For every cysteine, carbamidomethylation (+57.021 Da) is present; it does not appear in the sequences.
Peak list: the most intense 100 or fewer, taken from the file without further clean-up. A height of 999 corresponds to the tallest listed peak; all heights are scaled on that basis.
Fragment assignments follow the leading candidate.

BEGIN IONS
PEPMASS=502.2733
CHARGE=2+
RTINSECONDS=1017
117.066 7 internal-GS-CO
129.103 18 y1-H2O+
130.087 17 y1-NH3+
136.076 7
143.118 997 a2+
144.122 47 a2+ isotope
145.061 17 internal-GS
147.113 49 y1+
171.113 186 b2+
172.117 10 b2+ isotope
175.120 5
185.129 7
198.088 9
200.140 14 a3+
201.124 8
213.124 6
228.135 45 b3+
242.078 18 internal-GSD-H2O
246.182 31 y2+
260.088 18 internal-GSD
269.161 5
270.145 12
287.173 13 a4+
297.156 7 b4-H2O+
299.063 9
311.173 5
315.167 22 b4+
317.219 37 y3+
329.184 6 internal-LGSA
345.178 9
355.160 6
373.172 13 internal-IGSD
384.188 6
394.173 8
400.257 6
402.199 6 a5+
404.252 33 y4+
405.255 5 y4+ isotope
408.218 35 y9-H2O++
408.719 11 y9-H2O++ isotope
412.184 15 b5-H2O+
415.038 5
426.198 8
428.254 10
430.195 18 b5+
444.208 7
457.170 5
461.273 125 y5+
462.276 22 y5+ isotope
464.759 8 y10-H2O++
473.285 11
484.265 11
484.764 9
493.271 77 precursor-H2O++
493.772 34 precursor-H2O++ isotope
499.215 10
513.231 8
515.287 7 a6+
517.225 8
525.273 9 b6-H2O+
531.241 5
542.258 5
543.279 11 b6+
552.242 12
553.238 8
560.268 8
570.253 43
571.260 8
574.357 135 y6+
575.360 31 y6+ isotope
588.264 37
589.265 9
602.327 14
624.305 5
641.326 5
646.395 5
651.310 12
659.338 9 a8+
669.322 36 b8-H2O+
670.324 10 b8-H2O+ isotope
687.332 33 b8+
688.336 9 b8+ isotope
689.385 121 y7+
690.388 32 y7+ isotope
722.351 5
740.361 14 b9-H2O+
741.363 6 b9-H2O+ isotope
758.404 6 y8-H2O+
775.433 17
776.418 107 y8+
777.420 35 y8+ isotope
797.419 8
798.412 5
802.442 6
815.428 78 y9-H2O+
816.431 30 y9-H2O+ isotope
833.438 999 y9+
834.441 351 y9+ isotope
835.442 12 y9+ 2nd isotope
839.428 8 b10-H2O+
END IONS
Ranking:
1. GIGSDLGSAVK: 99%
Mods: none | Chemical formula: C42H74N12O16 | Monoisotopic mass: 1002.5346 Da | Mass error: -2.5 ppm | Protein's organism: Vibrio cholerae | Neutral mass: 1002.532 Da | Residues whose order the peaks leave open: G1-I2

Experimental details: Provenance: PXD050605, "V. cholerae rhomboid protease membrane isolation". The sample was obtained from Vibrio cholerae O1 biovar El Tor str. N16961. Experimental condition: strain: N16961; material: membrane fraction; fraction: gel band 10. Peptides were produced with trypsin as the protease. Acquisition instrument: Orbitrap Fusion Lumos.